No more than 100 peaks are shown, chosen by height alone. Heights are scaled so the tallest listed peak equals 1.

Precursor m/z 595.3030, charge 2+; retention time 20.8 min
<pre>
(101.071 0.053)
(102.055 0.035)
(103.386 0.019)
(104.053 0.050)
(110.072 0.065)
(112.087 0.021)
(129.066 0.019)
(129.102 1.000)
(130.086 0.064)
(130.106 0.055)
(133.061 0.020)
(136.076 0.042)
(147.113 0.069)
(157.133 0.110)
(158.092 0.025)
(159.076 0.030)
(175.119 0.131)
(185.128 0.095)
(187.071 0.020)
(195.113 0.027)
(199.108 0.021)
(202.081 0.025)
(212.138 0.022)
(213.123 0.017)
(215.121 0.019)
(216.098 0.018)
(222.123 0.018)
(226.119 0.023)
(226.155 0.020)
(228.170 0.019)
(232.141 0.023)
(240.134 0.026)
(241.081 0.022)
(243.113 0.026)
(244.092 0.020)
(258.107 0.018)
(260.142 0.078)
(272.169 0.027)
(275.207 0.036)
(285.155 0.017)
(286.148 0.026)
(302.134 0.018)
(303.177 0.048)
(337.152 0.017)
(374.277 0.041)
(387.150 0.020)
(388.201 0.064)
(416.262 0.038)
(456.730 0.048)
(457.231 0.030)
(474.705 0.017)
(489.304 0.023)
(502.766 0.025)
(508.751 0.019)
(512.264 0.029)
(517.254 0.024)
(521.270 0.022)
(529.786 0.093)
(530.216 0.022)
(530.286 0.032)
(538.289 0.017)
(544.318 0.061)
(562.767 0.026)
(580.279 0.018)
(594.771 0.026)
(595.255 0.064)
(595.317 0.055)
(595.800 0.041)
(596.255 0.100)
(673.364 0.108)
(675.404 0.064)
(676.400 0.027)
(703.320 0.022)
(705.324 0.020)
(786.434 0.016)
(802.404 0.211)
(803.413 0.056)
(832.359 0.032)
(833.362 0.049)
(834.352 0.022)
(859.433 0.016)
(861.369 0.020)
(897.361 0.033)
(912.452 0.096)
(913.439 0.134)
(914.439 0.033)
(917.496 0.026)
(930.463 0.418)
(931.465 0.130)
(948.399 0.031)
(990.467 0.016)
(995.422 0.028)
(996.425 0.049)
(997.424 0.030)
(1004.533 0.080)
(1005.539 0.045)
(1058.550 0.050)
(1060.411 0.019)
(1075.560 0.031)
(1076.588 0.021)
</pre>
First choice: MKQEEQLQR
Match confidence: almost certain, 99%
Calculated monoisotopic mass: 1188.5921 Da | Share of listed intensity explained: 39% | Protein's organism: Homo sapiens | Observed mass: 1188.591 Da | Stretches of unproven order: none
Annotated peaks:
mz,ion
930.463,y(7)
802.404,y(6)
913.439,y(7)-17
175.119,y(1)
931.465,y(7) isotope
673.364,y(5)
912.452,y(7)-18
529.786,y(8)^2
260.142,b(2)
388.201,b(3)
544.318,y(4)
803.413,y(6) isotope
101.071,Q immonium
1058.550,y(8)
104.053,M immonium
303.177,y(2)
456.730,y(7)-18^2
416.262,y(3)
102.055,E immonium
914.439,y(7)-17 isotope
530.286,y(8)^2 isotope
457.231,y(7)-18^2 isotope
286.148,y(2)-17
243.113,b(2)-17
158.092,y(1)-17
521.270,y(8)-17^2
112.087,R-17 immonium
387.150,internal-QEE

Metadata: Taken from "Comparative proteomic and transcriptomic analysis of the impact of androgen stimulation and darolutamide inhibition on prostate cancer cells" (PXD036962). The specimen is from Homo sapiens. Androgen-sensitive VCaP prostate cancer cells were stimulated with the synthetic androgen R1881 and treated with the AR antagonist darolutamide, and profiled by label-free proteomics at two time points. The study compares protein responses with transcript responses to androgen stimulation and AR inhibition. Protease used: trypsin. Acquired on Q Exactive Plus with HCD.